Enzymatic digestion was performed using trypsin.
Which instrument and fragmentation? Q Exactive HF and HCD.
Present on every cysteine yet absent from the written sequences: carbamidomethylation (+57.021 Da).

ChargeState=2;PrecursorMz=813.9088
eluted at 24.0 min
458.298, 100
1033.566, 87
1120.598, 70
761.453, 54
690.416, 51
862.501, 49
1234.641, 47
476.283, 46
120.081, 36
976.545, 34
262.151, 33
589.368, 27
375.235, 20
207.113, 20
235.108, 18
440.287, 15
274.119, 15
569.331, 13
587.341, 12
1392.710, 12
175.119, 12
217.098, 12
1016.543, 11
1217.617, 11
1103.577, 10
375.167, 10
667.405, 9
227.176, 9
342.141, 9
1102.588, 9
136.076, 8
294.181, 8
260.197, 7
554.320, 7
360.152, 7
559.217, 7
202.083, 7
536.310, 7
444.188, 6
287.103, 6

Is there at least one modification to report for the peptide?
No modification to report.

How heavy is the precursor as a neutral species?
In daltons, 1625.803, from (m/z − 1.00728) × 2.

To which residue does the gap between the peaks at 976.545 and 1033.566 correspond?
The residue mass of glycine (G) is 57.021, which matches the gap of 57.021.

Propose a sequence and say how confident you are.
FSGTNSGNTATLTISR
Confidence in the match: 99%

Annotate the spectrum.
120.081,Imm-F
175.119,y1
202.083,NS internal
207.113,a2
217.098,b2-H2O
235.108,b2
262.151,y2
274.119,b3-H2O
360.152,SGTN internal
375.167,b4-H2O
375.235,y3
476.283,y4
589.368,y5
690.416,y6
761.453,y7
862.501,y8
976.545,y9
1016.543,y10-NH3
1033.566,y10
1102.588,y11-H2O
1103.577,y11-NH3
1120.598,y11
1217.617,y12-NH3
1234.641,y12
1392.710,y14

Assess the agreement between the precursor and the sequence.
A theoretical m/z of 813.9077 puts the error at +1.3 ppm.

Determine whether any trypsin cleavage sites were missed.
No missed sites.

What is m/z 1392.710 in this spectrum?
The annotation at m/z 1392.710 is y14, which stands for the last 14 residues (GTNSGNTATLTISR), charge 1+.